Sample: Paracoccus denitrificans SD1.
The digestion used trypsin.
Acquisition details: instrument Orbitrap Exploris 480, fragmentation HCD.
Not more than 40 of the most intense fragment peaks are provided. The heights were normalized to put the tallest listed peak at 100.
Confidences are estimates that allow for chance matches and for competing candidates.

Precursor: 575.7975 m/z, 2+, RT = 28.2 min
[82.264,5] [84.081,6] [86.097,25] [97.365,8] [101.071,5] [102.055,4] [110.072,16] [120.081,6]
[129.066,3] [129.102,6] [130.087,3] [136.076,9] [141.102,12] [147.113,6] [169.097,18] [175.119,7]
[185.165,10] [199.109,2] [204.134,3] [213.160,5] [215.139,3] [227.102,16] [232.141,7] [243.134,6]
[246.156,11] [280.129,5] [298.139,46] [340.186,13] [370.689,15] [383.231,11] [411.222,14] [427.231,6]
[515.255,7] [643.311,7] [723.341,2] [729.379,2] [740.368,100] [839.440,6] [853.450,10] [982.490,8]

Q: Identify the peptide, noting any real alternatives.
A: APELPGAGPEGR
Match probability: 0.99

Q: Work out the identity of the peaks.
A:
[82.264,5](?) [84.081,6](?) [86.097,25](imm(L/I)) [97.365,8](?) [101.071,5](int(GA-CO)) [102.055,4](imm(E)) [110.072,16](?) [120.081,6](?)
[129.066,3](int(GA)) [129.102,6](?) [130.087,3](?) [136.076,9](?) [141.102,12](a2+) [147.113,6](?) [169.097,18](b2+) [175.119,7](y1+)
[185.165,10](?) [199.109,2](int(PE-CO)) [204.134,3](?) [213.160,5](?) [215.139,3](int(EL-CO)) [227.102,16](int(PE)) [232.141,7](y2+) [243.134,6](int(EL))
[246.156,11](?) [280.129,5](b3-H2O+) [298.139,46](b3+) [340.186,13](int(PEL)) [370.689,15](y8++) [383.231,11](a4+) [411.222,14](b4+) [427.231,6](y9++)
[515.255,7](y5+) [643.311,7](y7+) [723.341,2](y8-NH3+) [729.379,2](?) [740.368,100](y8+) [839.440,6](?) [853.450,10](y9+) [982.490,8](y10+)

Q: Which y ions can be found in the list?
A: y1, y2, y5, y7, y8, y9 and y10.

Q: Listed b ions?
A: b2, b3 and b4.